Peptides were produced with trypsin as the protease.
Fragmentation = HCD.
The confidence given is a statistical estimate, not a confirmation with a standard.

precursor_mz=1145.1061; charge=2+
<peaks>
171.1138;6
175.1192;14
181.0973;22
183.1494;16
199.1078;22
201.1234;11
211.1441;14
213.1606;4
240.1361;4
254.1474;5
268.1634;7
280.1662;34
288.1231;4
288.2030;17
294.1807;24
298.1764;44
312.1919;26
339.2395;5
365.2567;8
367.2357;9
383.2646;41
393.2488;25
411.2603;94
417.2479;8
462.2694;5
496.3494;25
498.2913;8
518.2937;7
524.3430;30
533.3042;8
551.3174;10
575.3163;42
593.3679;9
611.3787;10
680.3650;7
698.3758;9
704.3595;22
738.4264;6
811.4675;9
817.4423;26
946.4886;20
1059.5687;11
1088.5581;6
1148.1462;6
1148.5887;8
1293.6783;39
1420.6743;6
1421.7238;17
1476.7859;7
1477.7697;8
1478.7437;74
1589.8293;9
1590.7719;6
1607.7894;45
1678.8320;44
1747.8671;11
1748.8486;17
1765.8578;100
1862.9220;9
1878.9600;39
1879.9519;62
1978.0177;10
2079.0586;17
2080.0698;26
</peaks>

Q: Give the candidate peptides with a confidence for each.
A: IPTVISAEGQFSLELEGTELR (confident)

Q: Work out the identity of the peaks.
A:
m/z 171.11: internal PT-CO
m/z 175.12: y1
m/z 181.10: internal PT-H2O
m/z 183.15: a2
m/z 199.11: internal PT
m/z 201.12: internal TV
m/z 211.14: b2
m/z 213.16: internal VI
m/z 280.17: internal PTV-H2O
m/z 288.20: y2
m/z 294.18: b3-H2O
m/z 298.18: internal PTV
m/z 312.19: b3
m/z 383.26: a4
m/z 393.25: b4-H2O
m/z 411.26: b4
m/z 417.25: y3
m/z 496.35: a5
m/z 498.29: internal PTVIS
m/z 518.29: y4
m/z 524.34: b5
m/z 575.32: y5
m/z 593.37: b6-H2O
m/z 611.38: b6
m/z 704.36: y6
m/z 811.47: b8
m/z 817.44: y7
m/z 946.49: y8
m/z 1059.57: y9
m/z 1088.56: y20^2+
m/z 1293.68: y11
m/z 1421.72: y12
m/z 1478.74: y13
m/z 1590.77: y14-NH3
m/z 1607.79: y14
m/z 1678.83: y15
m/z 1747.87: y16-H2O
m/z 1748.85: y16-NH3
m/z 1765.86: y16
m/z 1878.96: y17
m/z 1879.95: y17 iso1
m/z 1978.02: y18
m/z 2079.06: y19
m/z 2080.07: y19 iso1

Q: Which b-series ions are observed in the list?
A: b2, b3, b4, b5, b6 and b8.